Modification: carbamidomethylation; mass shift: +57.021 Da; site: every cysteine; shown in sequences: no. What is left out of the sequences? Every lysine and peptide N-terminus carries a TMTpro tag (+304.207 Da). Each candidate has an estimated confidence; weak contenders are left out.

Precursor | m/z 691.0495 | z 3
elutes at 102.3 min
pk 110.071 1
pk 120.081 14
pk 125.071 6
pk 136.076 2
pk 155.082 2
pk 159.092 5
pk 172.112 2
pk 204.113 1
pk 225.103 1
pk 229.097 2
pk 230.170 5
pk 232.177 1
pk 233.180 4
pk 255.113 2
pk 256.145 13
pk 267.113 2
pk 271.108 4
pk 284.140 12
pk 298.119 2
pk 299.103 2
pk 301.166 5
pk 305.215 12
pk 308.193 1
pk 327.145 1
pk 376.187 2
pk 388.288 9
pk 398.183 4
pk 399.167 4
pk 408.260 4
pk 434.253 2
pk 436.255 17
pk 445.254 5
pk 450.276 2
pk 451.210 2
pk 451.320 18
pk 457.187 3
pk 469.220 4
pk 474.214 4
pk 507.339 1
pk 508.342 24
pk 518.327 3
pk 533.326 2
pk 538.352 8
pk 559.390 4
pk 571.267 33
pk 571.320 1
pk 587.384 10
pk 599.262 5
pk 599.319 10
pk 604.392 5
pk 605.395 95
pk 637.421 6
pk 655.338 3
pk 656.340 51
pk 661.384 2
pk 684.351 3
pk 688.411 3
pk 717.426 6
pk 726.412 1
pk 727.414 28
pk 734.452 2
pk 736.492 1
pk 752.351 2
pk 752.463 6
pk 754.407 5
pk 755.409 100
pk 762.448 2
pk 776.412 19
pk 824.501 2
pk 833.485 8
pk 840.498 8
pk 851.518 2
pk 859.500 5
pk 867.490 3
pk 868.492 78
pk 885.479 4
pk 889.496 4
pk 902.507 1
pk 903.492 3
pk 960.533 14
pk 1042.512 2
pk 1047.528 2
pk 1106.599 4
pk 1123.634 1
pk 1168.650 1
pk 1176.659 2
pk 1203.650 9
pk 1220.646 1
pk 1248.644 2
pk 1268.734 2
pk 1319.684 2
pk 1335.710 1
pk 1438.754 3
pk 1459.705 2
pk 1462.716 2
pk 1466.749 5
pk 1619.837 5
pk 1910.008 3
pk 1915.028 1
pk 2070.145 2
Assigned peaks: y1 +K (451.320); y2 +G (508.342); y3 +P (605.395); y4 +F (752.463); y7 +WN(-nh3)A (1106.599); y8 +P (1203.650); b1 +M (436.255); b2 +Y (599.319); b3 +G (656.340); b4 +V (755.409); b5 +L (868.492); b8 +PWN(-nh3) (1248.644); b9 +A (1319.684); b10 +F (1466.749); y3-H2O (587.384); y4-H2O (734.452); y6-NH3 (903.492); a1 (408.260); a2 (571.320); a4 (727.414); a5 (840.498); a8 (1220.646); a10 (1438.754); int PG (155.082); int PW-CO (256.145); int PW (284.140); int PWN(-nh3)AF (599.262); F immonium (120.081); Y immonium (136.076); W immonium (159.092); whole tag (305.215)
Leading candidate: MYGVLPWN(-nh3)AFPGK (0.75)
Observed mass: 2070.127 Da

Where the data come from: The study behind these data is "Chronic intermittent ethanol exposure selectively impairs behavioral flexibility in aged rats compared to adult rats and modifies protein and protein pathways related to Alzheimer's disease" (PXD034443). Source species: Rattus norvegicus. Conditions of this sample: material: hippocampus; time: young adult (8 weeks old at start); tmt mix: ethanol gavage and water gavage rats; fraction: 2. Digest: trypsin. The instrument used was Q Exactive HF.